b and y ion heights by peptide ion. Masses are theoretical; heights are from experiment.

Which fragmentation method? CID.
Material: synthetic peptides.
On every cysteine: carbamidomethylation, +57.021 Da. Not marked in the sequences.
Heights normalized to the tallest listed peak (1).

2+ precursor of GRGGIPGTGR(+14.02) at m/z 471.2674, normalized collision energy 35
m/z: 189.1346; Int: 0.10 = y(1)+ / m/z: 214.1299; Int: 0.15 = b(2)+ / m/z: 246.1561; Int: 0.02 = y(2)+ / m/z: 251.1426; Int: 0.06 = y(5)++ / m/z: 269.6584; Int: 0.03 = b(6)++
m/z: 271.1513; Int: 0.03 = b(3)+ / m/z: 328.1728; Int: 0.02 = b(4)+ / m/z: 347.2037; Int: 0.04 = y(3)+ / m/z: 348.6930; Int: 0.01 = b(8)++ / m/z: 364.7061; Int: 0.03 = y(8)++
m/z: 377.2037; Int: 0.02 = b(9)++ / m/z: 404.2252; Int: 0.05 = y(4)+ / m/z: 441.2568; Int: 0.33 = b(5)+ / m/z: 442.7567; Int: 0.81 = y(9)++ / m/z: 501.2780; Int: 1.00 = y(5)+
m/z: 538.3096; Int: 0.01 = b(6)+ / m/z: 595.3311; Int: 0.05 = b(7)+ / m/z: 614.3621; Int: 0.03 = y(6)+ / m/z: 671.3835; Int: 0.08 = y(7)+ / m/z: 696.3787; Int: 0.08 = b(8)+
m/z: 728.4050; Int: 0.55 = y(8)+ / m/z: 753.4002; Int: 0.26 = b(9)+

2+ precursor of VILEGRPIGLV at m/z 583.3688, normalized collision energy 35
m/z: 213.1598; Int: 0.07 = b(2)+ / m/z: 231.1703; Int: 0.04 = y(2)+ / m/z: 288.1918; Int: 0.02 = y(3)+ / m/z: 326.2438; Int: 0.07 = b(3)+ / m/z: 327.7185; Int: 0.03 = y(6)++
m/z: 356.2292; Int: 0.02 = y(7)++ / m/z: 383.2345; Int: 0.06 = b(7)++ / m/z: 401.2758; Int: 0.02 = y(4)+ / m/z: 420.7505; Int: 0.02 = y(8)++ / m/z: 439.7766; Int: 0.05 = b(8)++
m/z: 455.2864; Int: 0.09 = b(4)+ / m/z: 468.2873; Int: 0.17 = b(9)++ / m/z: 477.2926; Int: 0.30 = y(9)++ / m/z: 498.3286; Int: 0.24 = y(5)+ / m/z: 512.3079; Int: 0.17 = b(5)+
m/z: 524.8293; Int: 1.00 = b(10)++ / m/z: 533.8346; Int: 0.25 = y(10)++ / m/z: 654.4297; Int: 0.02 = y(6)+ / m/z: 668.4090; Int: 0.14 = b(6)+ / m/z: 711.4512; Int: 0.23 = y(7)+
m/z: 765.4617; Int: 0.03 = b(7)+ / m/z: 840.4938; Int: 0.19 = y(8)+ / m/z: 878.5458; Int: 0.10 = b(8)+ / m/z: 935.5673; Int: 0.09 = b(9)+ / m/z: 953.5778; Int: 0.35 = y(9)+
m/z: 1048.6514; Int: 0.07 = b(10)+ / m/z: 1066.6619; Int: 0.02 = y(10)+

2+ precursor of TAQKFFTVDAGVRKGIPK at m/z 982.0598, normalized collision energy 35
m/z: 414.2711; Int: 0.03 = y(4)+ / m/z: 429.2456; Int: 0.02 = b(4)+ / m/z: 542.3661; Int: 0.03 = y(5)+ / m/z: 570.3484; Int: 0.02 = y(11)++ / m/z: 576.3140; Int: 0.10 = b(5)+
m/z: 698.4672; Int: 0.08 = y(6)+ / m/z: 723.3824; Int: 0.07 = b(6)+ / m/z: 767.9407; Int: 0.05 = y(14)++ / m/z: 775.4279; Int: 0.03 = b(14)++ / m/z: 797.5356; Int: 0.11 = y(7)+
m/z: 803.9387; Int: 0.06 = b(15)++ / m/z: 824.4301; Int: 0.05 = b(7)+ / m/z: 831.9882; Int: 0.11 = y(15)++ / m/z: 854.5571; Int: 0.11 = y(8)+ / m/z: 860.4807; Int: 1.00 = b(16)++
m/z: 896.0174; Int: 0.06 = y(16)++ / m/z: 909.0071; Int: 0.15 = b(17)++ / m/z: 923.4985; Int: 0.08 = b(8)+ / m/z: 925.5942; Int: 0.77 = y(9)+ / m/z: 931.5359; Int: 0.02 = y(17)++
m/z: 1038.5255; Int: 0.39 = b(9)+ / m/z: 1040.6211; Int: 0.19 = y(10)+ / m/z: 1109.5626; Int: 0.02 = b(10)+ / m/z: 1139.6896; Int: 0.11 = y(11)+ / m/z: 1166.5841; Int: 0.01 = b(11)+
m/z: 1240.7372; Int: 0.18 = y(12)+ / m/z: 1265.6525; Int: 0.03 = b(12)+ / m/z: 1387.8057; Int: 0.23 = y(13)+ / m/z: 1421.7535; Int: 0.04 = b(13)+ / m/z: 1534.8740; Int: 0.18 = y(14)+
m/z: 1549.8485; Int: 0.07 = b(14)+ / m/z: 1606.8700; Int: 0.01 = b(15)+ / m/z: 1662.9690; Int: 0.02 = y(15)+ / m/z: 1719.9541; Int: 0.13 = b(16)+

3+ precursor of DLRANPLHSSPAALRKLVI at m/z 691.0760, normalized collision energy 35
m/z: 229.1183; Int: 0.06 = b(2)+ / m/z: 231.1703; Int: 0.04 = y(2)+ / m/z: 334.1797; Int: 0.06 = b(6)++ / m/z: 371.2709; Int: 0.02 = y(6)++ / m/z: 385.2194; Int: 0.04 = b(3)+
m/z: 390.7218; Int: 0.04 = b(7)++ / m/z: 442.3080; Int: 0.04 = y(8)++ / m/z: 456.2565; Int: 0.10 = b(4)+ / m/z: 459.2512; Int: 0.37 = b(8)++ / m/z: 472.3493; Int: 0.08 = y(4)+
m/z: 490.8344; Int: 0.26 = y(9)++ / m/z: 502.7672; Int: 0.47 = b(9)++ / m/z: 534.3504; Int: 0.10 = y(10)++ / m/z: 546.2833; Int: 0.41 = b(10)++ / m/z: 570.2994; Int: 0.27 = b(5)+
m/z: 577.8664; Int: 0.16 = y(11)++ / m/z: 594.8096; Int: 0.10 = b(11)++ / m/z: 628.4504; Int: 0.18 = y(5)+ / m/z: 630.3282; Int: 0.18 = b(12)++ / m/z: 646.3959; Int: 1.00 = y(12)++
m/z: 665.8467; Int: 0.26 = b(13)++ / m/z: 667.3522; Int: 0.27 = b(6)+ / m/z: 702.9379; Int: 0.04 = y(13)++ / m/z: 741.5345; Int: 0.08 = y(6)+ / m/z: 751.4643; Int: 0.04 = y(14)++
m/z: 780.4363; Int: 0.75 = b(7)+ / m/z: 800.4393; Int: 0.10 = b(15)++ / m/z: 808.4858; Int: 0.04 = y(15)++ / m/z: 812.5717; Int: 0.12 = y(7)+ / m/z: 844.0043; Int: 0.12 = y(16)++
m/z: 864.4868; Int: 0.14 = b(16)++ / m/z: 883.6088; Int: 0.10 = y(8)+ / m/z: 917.4952; Int: 0.12 = b(8)+ / m/z: 921.0289; Int: 0.27 = b(17)++ / m/z: 922.0549; Int: 0.35 = y(17)++
m/z: 970.5630; Int: 0.16 = b(18)++ / m/z: 978.5969; Int: 0.04 = y(18)++ / m/z: 980.6615; Int: 0.84 = y(9)+ / m/z: 1004.5272; Int: 0.04 = b(9)+ / m/z: 1067.6935; Int: 0.26 = y(10)+
m/z: 1091.5592; Int: 0.06 = b(10)+ / m/z: 1154.7256; Int: 0.24 = y(11)+ / m/z: 1291.7844; Int: 0.04 = y(12)+

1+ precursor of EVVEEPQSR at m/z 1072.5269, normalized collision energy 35
m/z: 487.2623; Int: 1.00 = y(4)+ / m/z: 586.2719; Int: 0.02 = b(5)+ / m/z: 616.3049; Int: 0.63 = y(5)+ / m/z: 745.3475; Int: 0.02 = y(6)+ / m/z: 844.4159; Int: 0.03 = y(7)+
m/z: 898.4153; Int: 0.02 = b(8)+ / m/z: 943.4843; Int: 0.32 = y(8)+

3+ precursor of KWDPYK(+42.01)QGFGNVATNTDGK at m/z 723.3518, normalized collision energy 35
m/z: 315.1815; Int: 0.02 = b(2)+ / m/z: 319.1612; Int: 0.03 = y(3)+ / m/z: 403.2061; Int: 0.01 = y(8)++ / m/z: 420.2089; Int: 0.04 = y(4)+ / m/z: 430.2085; Int: 0.17 = b(3)+
m/z: 460.2276; Int: 0.02 = y(9)++ / m/z: 488.7383; Int: 0.03 = y(10)++ / m/z: 494.7480; Int: 0.05 = b(7)++ / m/z: 523.2587; Int: 0.06 = b(8)++ / m/z: 534.2518; Int: 0.10 = y(5)+
m/z: 562.2725; Int: 0.05 = y(11)++ / m/z: 590.7833; Int: 0.07 = y(12)++ / m/z: 596.7929; Int: 0.18 = b(9)++ / m/z: 625.3036; Int: 0.12 = b(10)++ / m/z: 635.2995; Int: 0.28 = y(6)+
m/z: 654.8126; Int: 0.11 = y(13)++ / m/z: 682.3251; Int: 0.26 = b(11)++ / m/z: 690.3246; Int: 0.09 = b(5)+ / m/z: 706.3366; Int: 1.00 = y(7)+ / m/z: 731.8593; Int: 0.22 = b(12)++
m/z: 739.8654; Int: 0.06 = y(14)++ / m/z: 767.3779; Int: 0.29 = b(13)++ / m/z: 805.4050; Int: 0.14 = y(8)+ / m/z: 817.9017; Int: 0.11 = b(14)++ / m/z: 821.3970; Int: 0.01 = y(15)++
m/z: 860.4301; Int: 0.19 = b(6)+ / m/z: 869.9234; Int: 0.10 = y(16)++ / m/z: 874.9232; Int: 0.08 = b(15)++ / m/z: 919.4479; Int: 0.08 = y(9)+ / m/z: 925.4470; Int: 0.05 = b(16)++
m/z: 927.4368; Int: 0.03 = y(17)++ / m/z: 976.4694; Int: 0.21 = y(10)+ / m/z: 982.9605; Int: 0.12 = b(17)++ / m/z: 988.4887; Int: 0.09 = b(7)+ / m/z: 1011.4713; Int: 0.06 = b(18)++
m/z: 1020.4765; Int: 0.02 = y(18)++ / m/z: 1045.5101; Int: 0.04 = b(8)+ / m/z: 1123.5378; Int: 0.03 = y(11)+ / m/z: 1180.5593; Int: 0.05 = y(12)+ / m/z: 1192.5786; Int: 0.06 = b(9)+
m/z: 1249.6000; Int: 0.02 = b(10)+ / m/z: 1308.6179; Int: 0.02 = y(13)+ / m/z: 1363.6429; Int: 0.02 = b(11)+

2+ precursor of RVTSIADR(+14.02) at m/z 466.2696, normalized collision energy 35
m/z: 189.1346; Int: 0.59 = y(1)+ / m/z: 256.1768; Int: 0.02 = b(2)+ / m/z: 288.1610; Int: 0.01 = y(5)++ / m/z: 304.1616; Int: 0.01 = y(2)+ / m/z: 357.2245; Int: 0.01 = b(3)+
m/z: 375.1987; Int: 0.03 = y(3)+ / m/z: 444.2565; Int: 0.17 = b(4)+ / m/z: 488.2827; Int: 0.02 = y(4)+ / m/z: 557.3406; Int: 0.08 = b(5)+ / m/z: 575.3148; Int: 0.05 = y(5)+
m/z: 628.3777; Int: 0.11 = b(6)+ / m/z: 676.3624; Int: 0.16 = y(6)+ / m/z: 743.4046; Int: 1.00 = b(7)+ / m/z: 775.4308; Int: 0.15 = y(7)+

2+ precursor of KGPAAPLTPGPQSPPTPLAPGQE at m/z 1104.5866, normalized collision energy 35
m/z: 333.1405; Int: 0.01 = y(3)+ / m/z: 354.2136; Int: 0.03 = b(4)+ / m/z: 425.2507; Int: 0.15 = b(5)+ / m/z: 430.1932; Int: 0.88 = y(4)+ / m/z: 501.2303; Int: 0.28 = y(5)+
m/z: 635.3875; Int: 0.16 = b(7)+ / m/z: 711.3672; Int: 0.41 = y(7)+ / m/z: 736.4352; Int: 0.85 = b(8)+ / m/z: 749.4066; Int: 0.02 = b(16)++ / m/z: 812.4149; Int: 0.01 = y(8)+
m/z: 833.4880; Int: 0.02 = b(9)+ / m/z: 854.4750; Int: 0.02 = b(18)++ / m/z: 890.5094; Int: 0.31 = b(10)+ / m/z: 909.4677; Int: 0.06 = y(9)+ / m/z: 938.5200; Int: 0.03 = b(20)++
m/z: 967.0307; Int: 0.04 = b(21)++ / m/z: 987.5622; Int: 0.01 = b(11)+ / m/z: 1006.5204; Int: 1.00 = y(10)+ / m/z: 1031.0601; Int: 0.30 = b(22)++ / m/z: 1093.5524; Int: 0.09 = y(11)+
m/z: 1115.6207; Int: 0.10 = b(12)+ / m/z: 1202.6528; Int: 0.77 = b(13)+ / m/z: 1299.7056; Int: 0.04 = b(14)+ / m/z: 1318.6637; Int: 0.06 = y(13)+ / m/z: 1375.6852; Int: 0.02 = y(14)+
m/z: 1472.7380; Int: 0.84 = y(15)+ / m/z: 1497.8060; Int: 0.58 = b(16)+ / m/z: 1573.7856; Int: 0.16 = y(16)+ / m/z: 1594.8588; Int: 0.01 = b(17)+ / m/z: 1707.9429; Int: 0.25 = b(18)+
m/z: 1778.9800; Int: 0.98 = b(19)+ / m/z: 1783.9225; Int: 0.19 = y(18)+ / m/z: 1854.9596; Int: 0.03 = y(19)+

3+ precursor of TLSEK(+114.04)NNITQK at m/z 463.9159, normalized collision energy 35
m/z: 147.1128; Int: 0.01 = y(1)+ / m/z: 188.6132; Int: 0.04 = y(3)++ / m/z: 215.1390; Int: 0.23 = b(2)+ / m/z: 275.1714; Int: 0.01 = y(2)+ / m/z: 302.1711; Int: 0.02 = b(3)+
m/z: 359.1981; Int: 0.02 = y(6)++ / m/z: 376.2191; Int: 0.34 = y(3)+ / m/z: 394.2009; Int: 0.01 = b(6)++ / m/z: 431.2137; Int: 0.01 = b(4)+ / m/z: 480.2671; Int: 0.05 = y(7)++
m/z: 489.3031; Int: 0.08 = y(4)+ / m/z: 507.7644; Int: 0.11 = b(8)++ / m/z: 544.7884; Int: 0.02 = y(8)++ / m/z: 588.3044; Int: 1.00 = y(9)++ / m/z: 603.3461; Int: 0.05 = y(5)+
m/z: 622.3175; Int: 0.01 = b(10)++ / m/z: 644.8464; Int: 0.04 = y(10)++ / m/z: 717.3890; Int: 0.03 = y(6)+ / m/z: 901.4374; Int: 0.01 = b(7)+

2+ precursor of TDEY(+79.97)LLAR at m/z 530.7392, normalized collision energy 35
m/z: 175.1190; Int: 0.16 = y(1)+ / m/z: 217.0819; Int: 0.35 = b(2)+ / m/z: 246.1561; Int: 0.53 = y(2)+ / m/z: 346.1245; Int: 0.14 = b(3)+ / m/z: 359.2401; Int: 0.35 = y(3)+
m/z: 422.7019; Int: 0.29 = y(6)++ / m/z: 472.3242; Int: 0.34 = y(4)+ / m/z: 480.2153; Int: 0.20 = y(7)++ / m/z: 589.1542; Int: 0.17 = b(4)+ / m/z: 702.2382; Int: 0.17 = b(5)+
m/z: 715.3539; Int: 0.56 = y(5)+ / m/z: 815.3223; Int: 0.25 = b(6)+ / m/z: 844.3964; Int: 1.00 = y(6)+ / m/z: 886.3594; Int: 0.14 = b(7)+ / m/z: 959.4234; Int: 0.09 = y(7)+

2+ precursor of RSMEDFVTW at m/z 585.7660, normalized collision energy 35
m/z: 205.0972; Int: 0.33 = y(1)+ / m/z: 306.1448; Int: 0.76 = y(2)+ / m/z: 405.2133; Int: 0.05 = y(3)+ / m/z: 433.1973; Int: 0.03 = b(7)++ / m/z: 483.7211; Int: 0.19 = b(8)++
m/z: 504.2235; Int: 0.03 = b(4)+ / m/z: 552.2817; Int: 0.03 = y(4)+ / m/z: 619.2504; Int: 0.04 = b(5)+ / m/z: 766.3188; Int: 0.12 = b(6)+ / m/z: 865.3873; Int: 1.00 = b(7)+
m/z: 966.4349; Int: 0.77 = b(8)+

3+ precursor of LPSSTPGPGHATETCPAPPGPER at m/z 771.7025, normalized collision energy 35
m/z: 278.1479; Int: 0.01 = y(5)++ / m/z: 298.1761; Int: 0.06 = b(3)+ / m/z: 304.1616; Int: 0.02 = y(2)+ / m/z: 326.6743; Int: 0.16 = y(6)++ / m/z: 362.1928; Int: 0.02 = y(7)++
m/z: 385.2082; Int: 0.03 = b(4)+ / m/z: 401.2143; Int: 0.04 = y(3)+ / m/z: 410.7192; Int: 0.07 = y(8)++ / m/z: 458.2358; Int: 0.06 = y(4)+ / m/z: 466.2352; Int: 0.06 = b(10)++
m/z: 486.2558; Int: 0.13 = b(5)+ / m/z: 490.7346; Int: 0.03 = y(9)++ / m/z: 501.7538; Int: 0.07 = b(11)++ / m/z: 541.2584; Int: 0.03 = y(10)++ / m/z: 552.2776; Int: 0.08 = b(12)++
m/z: 555.2885; Int: 0.11 = y(5)+ / m/z: 583.3086; Int: 0.05 = b(6)+ / m/z: 605.7797; Int: 0.03 = y(11)++ / m/z: 616.7990; Int: 0.14 = b(13)++ / m/z: 640.3301; Int: 0.10 = b(7)+
m/z: 652.3413; Int: 0.89 = y(6)+ / m/z: 656.3035; Int: 0.10 = y(12)++ / m/z: 667.3228; Int: 0.12 = b(14)++ / m/z: 691.8221; Int: 0.08 = y(13)++ / m/z: 723.3784; Int: 0.11 = y(7)+
m/z: 737.3828; Int: 0.11 = b(8)+ / m/z: 747.3381; Int: 0.51 = b(15)++ / m/z: 760.3516; Int: 0.13 = y(14)++ / m/z: 794.4043; Int: 0.03 = b(9)+ / m/z: 795.8645; Int: 0.02 = b(16)++
m/z: 820.4312; Int: 1.00 = y(8)+ / m/z: 831.3831; Int: 0.47 = b(17)++ / m/z: 837.3887; Int: 0.03 = y(16)++ / m/z: 865.8994; Int: 0.06 = y(17)++ / m/z: 879.9094; Int: 0.04 = b(18)++
m/z: 914.4258; Int: 0.60 = y(18)++ / m/z: 928.4358; Int: 0.03 = b(19)++ / m/z: 931.4632; Int: 0.04 = b(10)+ / m/z: 956.9465; Int: 0.06 = b(20)++ / m/z: 964.9496; Int: 0.07 = y(19)++
m/z: 980.4619; Int: 0.12 = y(9)+ / m/z: 1002.5003; Int: 0.04 = b(11)+ / m/z: 1005.4729; Int: 0.02 = b(21)++ / m/z: 1008.4656; Int: 0.08 = y(20)++ / m/z: 1051.9817; Int: 0.19 = y(21)++
m/z: 1069.9943; Int: 0.02 = b(22)++ / m/z: 1081.5095; Int: 0.07 = y(10)+ / m/z: 1100.5081; Int: 0.04 = y(22)++ / m/z: 1103.5480; Int: 0.02 = b(12)+ / m/z: 1210.5521; Int: 0.05 = y(11)+
m/z: 1232.5906; Int: 0.03 = b(13)+ / m/z: 1311.5997; Int: 0.02 = y(12)+ / m/z: 1333.6383; Int: 0.05 = b(14)+ / m/z: 1382.6368; Int: 0.02 = y(13)+ / m/z: 1493.6689; Int: 0.04 = b(15)+
m/z: 1661.7588; Int: 0.03 = b(17)+

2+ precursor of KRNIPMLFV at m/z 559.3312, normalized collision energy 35
m/z: 265.1547; Int: 0.16 = y(2)+ / m/z: 370.7154; Int: 0.02 = b(6)++ / m/z: 378.2387; Int: 0.03 = y(3)+ / m/z: 427.2575; Int: 0.26 = b(7)++ / m/z: 495.2837; Int: 0.01 = y(8)++
m/z: 500.7917; Int: 1.00 = b(8)++ / m/z: 512.3303; Int: 0.21 = b(4)+ / m/z: 606.3320; Int: 0.12 = y(5)+ / m/z: 609.3831; Int: 0.02 = b(5)+ / m/z: 740.4236; Int: 0.10 = b(6)+
m/z: 853.5076; Int: 0.31 = b(7)+ / m/z: 989.5601; Int: 0.02 = y(8)+ / m/z: 1000.5760; Int: 0.02 = b(8)+

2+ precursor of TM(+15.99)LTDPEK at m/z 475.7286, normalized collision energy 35
m/z: 147.1128; Int: 0.02 = y(1)+ / m/z: 249.0903; Int: 0.34 = b(2)+ / m/z: 362.1744; Int: 0.15 = b(3)+ / m/z: 373.2082; Int: 0.94 = y(3)+ / m/z: 425.2048; Int: 0.08 = y(7)++
m/z: 463.2221; Int: 0.05 = b(4)+ / m/z: 488.2351; Int: 0.06 = y(4)+ / m/z: 578.2490; Int: 0.66 = b(5)+ / m/z: 589.2828; Int: 0.29 = y(5)+ / m/z: 702.3668; Int: 1.00 = y(6)+
m/z: 804.3444; Int: 0.06 = b(7)+ / m/z: 849.4022; Int: 0.03 = y(7)+